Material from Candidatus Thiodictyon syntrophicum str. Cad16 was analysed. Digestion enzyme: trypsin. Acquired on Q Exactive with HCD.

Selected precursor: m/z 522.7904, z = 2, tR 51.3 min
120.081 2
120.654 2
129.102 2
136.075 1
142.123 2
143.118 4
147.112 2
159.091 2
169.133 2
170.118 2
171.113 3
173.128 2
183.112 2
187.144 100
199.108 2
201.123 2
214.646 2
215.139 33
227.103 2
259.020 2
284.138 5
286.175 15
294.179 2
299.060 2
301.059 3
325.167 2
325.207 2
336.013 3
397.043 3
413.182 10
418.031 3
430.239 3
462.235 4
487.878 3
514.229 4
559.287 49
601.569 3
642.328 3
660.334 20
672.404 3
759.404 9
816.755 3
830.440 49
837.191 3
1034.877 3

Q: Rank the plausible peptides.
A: TLAVTPWEK 99%

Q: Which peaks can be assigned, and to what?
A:
- 187.144: a2
- 559.287: y4
- 830.440: y7
- 215.139: b2
- 660.334: y5
- 286.175: b3
- 413.182: internal-PWE
- 759.404: y6
- 284.138: internal-PW
- 462.235: y3
- 143.118: internal-AV-CO
- 514.229: internal-TPWE
- 171.113: internal-AV
- 642.328: y5-H2O
- 129.102: y1-H2O
- 159.091: Imm-W
- 201.123: internal-VT
- 183.112: internal-VT-H2O
- 199.108: internal-TP
- 173.128: internal-VT-CO
- 147.112: y1